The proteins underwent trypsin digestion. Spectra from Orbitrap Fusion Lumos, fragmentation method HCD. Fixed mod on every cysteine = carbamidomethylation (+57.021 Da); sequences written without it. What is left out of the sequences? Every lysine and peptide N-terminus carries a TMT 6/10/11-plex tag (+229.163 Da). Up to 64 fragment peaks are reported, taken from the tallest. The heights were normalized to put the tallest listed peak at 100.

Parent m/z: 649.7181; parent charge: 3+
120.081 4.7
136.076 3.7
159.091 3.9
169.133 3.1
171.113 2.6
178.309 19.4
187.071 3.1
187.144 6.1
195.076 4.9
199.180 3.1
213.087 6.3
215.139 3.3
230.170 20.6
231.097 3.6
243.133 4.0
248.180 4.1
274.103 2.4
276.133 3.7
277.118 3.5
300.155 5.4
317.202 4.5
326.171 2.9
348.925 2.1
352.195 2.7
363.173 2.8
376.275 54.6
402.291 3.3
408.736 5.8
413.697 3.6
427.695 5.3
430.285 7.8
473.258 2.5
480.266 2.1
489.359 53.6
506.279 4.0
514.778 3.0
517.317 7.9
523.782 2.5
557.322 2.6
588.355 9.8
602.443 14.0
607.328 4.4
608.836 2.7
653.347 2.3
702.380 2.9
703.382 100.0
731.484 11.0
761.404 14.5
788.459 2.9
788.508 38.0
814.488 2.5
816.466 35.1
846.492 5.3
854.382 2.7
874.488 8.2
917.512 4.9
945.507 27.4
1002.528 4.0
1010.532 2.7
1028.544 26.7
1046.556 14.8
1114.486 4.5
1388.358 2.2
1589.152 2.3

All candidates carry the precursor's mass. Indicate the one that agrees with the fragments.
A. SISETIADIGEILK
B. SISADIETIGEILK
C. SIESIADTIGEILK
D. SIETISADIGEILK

The answer is B, SISADIETIGEILK. Looking at matched b and y ions, we get 9 for A, 13 for B, 9 for C and 8 for D.

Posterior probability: 99%
Marked peaks: b5 703.382; y1 376.275; y2 489.359; y5 788.508; b6 816.466; b7 945.507; b8-H2O 1028.544; cleaved tag 230.170; b8 1046.556; y3 602.443; y4 731.484; b4 588.355; b3 517.317; b2 430.285; int(ET-H2O) 213.087; int(TI-CO) 187.144; int(ADI) 300.155; a7 917.512; b1 317.202; int(IE) 243.133; int(ET) 231.097; a2 402.291; int(TI) 215.139; int(AD) 187.071; int(IG) 171.113; int(SAD) 274.103